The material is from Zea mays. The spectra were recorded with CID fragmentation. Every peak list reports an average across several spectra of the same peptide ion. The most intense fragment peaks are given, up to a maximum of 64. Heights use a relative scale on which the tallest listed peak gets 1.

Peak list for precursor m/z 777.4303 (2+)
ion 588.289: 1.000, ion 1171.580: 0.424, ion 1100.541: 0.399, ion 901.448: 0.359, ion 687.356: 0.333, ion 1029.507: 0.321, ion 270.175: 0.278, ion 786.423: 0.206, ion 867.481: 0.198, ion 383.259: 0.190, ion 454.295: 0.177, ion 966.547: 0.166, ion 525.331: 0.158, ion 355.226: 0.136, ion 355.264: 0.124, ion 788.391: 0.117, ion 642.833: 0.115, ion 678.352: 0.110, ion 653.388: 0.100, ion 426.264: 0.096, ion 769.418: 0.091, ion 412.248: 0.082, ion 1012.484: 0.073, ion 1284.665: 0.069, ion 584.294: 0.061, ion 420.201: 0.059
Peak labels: b3+ = 270.175, int(VAIA) = 355.226, a4+ = 355.264, b4+ = 383.259, y4+ = 420.201, b5+ = 454.295, b6+ = 525.331, y6+ = 588.289, y13++ = 642.833, b7+ = 653.388, y14++ = 678.352, y7+ = 687.356, y8+ = 786.423, b9+ = 867.481, y9+ = 901.448, b10+ = 966.547, y10-NH3+ = 1012.484, y10+ = 1029.507, y11+ = 1100.541, y12+ = 1171.580, y13+ = 1284.665
Potential peptides:
1. VVAIAAQDVVPAGSEK (0.99)
Elemental formula: C68H116N18O23 | Monoisotopic mass: 1552.8461 Da | Bond coverage: 10 of 15 | Order not shown by the fragments: P11-A12, G13-K16